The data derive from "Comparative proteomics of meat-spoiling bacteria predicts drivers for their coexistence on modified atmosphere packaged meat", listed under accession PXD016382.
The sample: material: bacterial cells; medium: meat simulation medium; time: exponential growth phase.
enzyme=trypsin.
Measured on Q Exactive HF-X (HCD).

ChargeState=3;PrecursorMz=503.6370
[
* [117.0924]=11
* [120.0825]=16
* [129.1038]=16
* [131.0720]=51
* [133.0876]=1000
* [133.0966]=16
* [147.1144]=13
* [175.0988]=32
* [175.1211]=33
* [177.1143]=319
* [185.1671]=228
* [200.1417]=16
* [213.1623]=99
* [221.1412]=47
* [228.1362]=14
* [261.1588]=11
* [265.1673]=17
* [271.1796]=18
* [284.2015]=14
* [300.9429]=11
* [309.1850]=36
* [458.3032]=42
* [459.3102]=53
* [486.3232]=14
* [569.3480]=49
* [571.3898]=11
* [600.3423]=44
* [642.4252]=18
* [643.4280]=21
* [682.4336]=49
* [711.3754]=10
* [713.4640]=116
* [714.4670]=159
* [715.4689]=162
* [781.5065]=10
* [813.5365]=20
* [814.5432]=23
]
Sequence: RLDALIVQPELNK [0.90]
PTMs: none
Molecular formula: C67H117N19O20
Theoretical neutral mass: 1507.8722 Da
Error: +11.2 ppm
Bonds covered: 6 of 12
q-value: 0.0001
Precursor neutral mass: 1507.889 Da
Labelled peaks:
569.3480  b5+
682.4336  b6+
600.3423  y5+
129.1038  y1-H2O+
147.1144  y1+
261.1588  y2+
711.3754  y6-NH3+
781.5065  b7+